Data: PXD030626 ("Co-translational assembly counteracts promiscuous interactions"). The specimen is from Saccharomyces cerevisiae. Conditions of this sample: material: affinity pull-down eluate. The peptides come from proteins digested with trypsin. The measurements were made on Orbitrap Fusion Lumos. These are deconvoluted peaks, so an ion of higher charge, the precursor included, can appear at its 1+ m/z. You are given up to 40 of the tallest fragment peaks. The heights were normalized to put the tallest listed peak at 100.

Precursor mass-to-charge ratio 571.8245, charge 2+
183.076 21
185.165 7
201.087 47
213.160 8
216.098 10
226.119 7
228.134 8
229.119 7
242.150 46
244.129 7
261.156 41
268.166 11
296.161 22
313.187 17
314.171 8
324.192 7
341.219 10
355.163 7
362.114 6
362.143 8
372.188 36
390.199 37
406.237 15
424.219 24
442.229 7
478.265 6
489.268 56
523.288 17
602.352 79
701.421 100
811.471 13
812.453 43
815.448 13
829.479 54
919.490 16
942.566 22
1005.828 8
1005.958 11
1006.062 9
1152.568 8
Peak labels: 701.42 -> y6+, 602.35 -> y5+, 489.27 -> y4+, 829.48 -> y7+, 201.09 -> b2+, 242.15 -> int(LQ), 812.45 -> y7-NH3+, 261.16 -> y2+, 390.20 -> y3+, 372.19 -> y3-H2O+, 424.22 -> b4-H2O+, 942.57 -> y8+, 296.16 -> b3-H2O+, 183.08 -> b2-H2O+, 523.29 -> b5-H2O+, 313.19 -> int(ALQ), 406.24 -> y7-H2O++, 811.47 -> y7-H2O+, 341.22 -> int(LQV), 314.17 -> b3+, 228.13 -> int(QV), 213.16 -> int(VL), 442.23 -> b4+, 185.17 -> int(VL-CO), 229.12 -> int(VE), 244.13 -> y2-NH3+
Match: EALQVLVENK (near certain)
Modified residues: none
Cleavages seen: 7 of 9
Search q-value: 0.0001
Species: Saccharomyces cerevisiae
Residues whose order the peaks leave open: E1-A2, N9-K10